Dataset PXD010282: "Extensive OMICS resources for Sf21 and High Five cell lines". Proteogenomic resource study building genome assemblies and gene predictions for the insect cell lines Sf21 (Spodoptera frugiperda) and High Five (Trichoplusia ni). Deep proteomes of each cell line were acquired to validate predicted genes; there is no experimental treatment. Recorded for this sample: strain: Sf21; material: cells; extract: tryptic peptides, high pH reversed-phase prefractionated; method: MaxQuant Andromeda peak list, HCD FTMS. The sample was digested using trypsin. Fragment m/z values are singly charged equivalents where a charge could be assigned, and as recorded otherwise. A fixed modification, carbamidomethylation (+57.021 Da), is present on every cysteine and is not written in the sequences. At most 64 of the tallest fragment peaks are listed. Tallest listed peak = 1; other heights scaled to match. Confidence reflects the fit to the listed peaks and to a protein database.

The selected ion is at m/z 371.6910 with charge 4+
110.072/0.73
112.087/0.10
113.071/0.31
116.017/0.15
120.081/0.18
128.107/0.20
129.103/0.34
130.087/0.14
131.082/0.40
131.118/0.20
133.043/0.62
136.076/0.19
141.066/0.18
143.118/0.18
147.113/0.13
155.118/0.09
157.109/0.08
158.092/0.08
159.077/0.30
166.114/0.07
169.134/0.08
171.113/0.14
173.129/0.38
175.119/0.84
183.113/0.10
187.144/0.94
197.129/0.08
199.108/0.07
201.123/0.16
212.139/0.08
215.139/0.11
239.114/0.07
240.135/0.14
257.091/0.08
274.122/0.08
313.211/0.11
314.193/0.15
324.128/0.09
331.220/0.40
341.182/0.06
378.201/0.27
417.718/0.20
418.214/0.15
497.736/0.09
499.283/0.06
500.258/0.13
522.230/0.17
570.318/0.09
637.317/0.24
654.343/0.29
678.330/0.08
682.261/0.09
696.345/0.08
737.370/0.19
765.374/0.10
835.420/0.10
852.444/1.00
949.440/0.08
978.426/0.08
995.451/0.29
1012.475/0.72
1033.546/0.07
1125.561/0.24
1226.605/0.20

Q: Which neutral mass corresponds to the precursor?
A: The expression (m/z − 1.00728) × 4 evaluates to 1482.735 Da.

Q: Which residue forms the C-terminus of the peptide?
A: Arginine (R).

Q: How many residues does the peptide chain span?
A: Peptide length = 13 residues.

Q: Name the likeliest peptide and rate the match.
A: {"GTVTLCPTHADRR": 0.99}

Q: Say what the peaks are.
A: y_7 = 852.444 | internal TL-CO = 187.144 | y_1 = 175.119 | imm(H) = 110.072 | y_8 = 1012.475 | imm(C(cam)) = 133.043 | y_2 = 331.220 | a_2 = 131.082 | internal TV-CO = 173.129 | b_2 = 159.077 | y_8-NH3 = 995.451 | y_5 = 654.343 | y_6++ = 378.201 | y_5-NH3 = 637.317 | y_9 = 1125.561 | y_10 = 1226.605 | y_7-H2O++ = 417.718 | b_2-H2O = 141.066 | internal PTHAD = 522.230 | internal TV = 201.123 | y_7-NH3++ = 418.214 | y_2-NH3 = 314.193 | internal PT-CO = 171.113 | b_3-H2O = 240.135 | y_4-NH3 = 500.258 | y_2-H2O = 313.211 | internal TL = 215.139 | internal TV-H2O = 183.113 | y_7-NH3 = 835.420 | imm(R-NH3) = 112.087 | y_8-H2O++ = 497.736 | internal HAD = 324.128 | internal LC = 274.122 | internal PTHADR = 678.330 | y_1-H2O = 157.109 | y_1-NH3 = 158.092 | internal TL-H2O = 197.129 | internal TH = 239.114 | internal PT = 199.108 | y_2++ = 166.114 | b_4-H2O = 341.182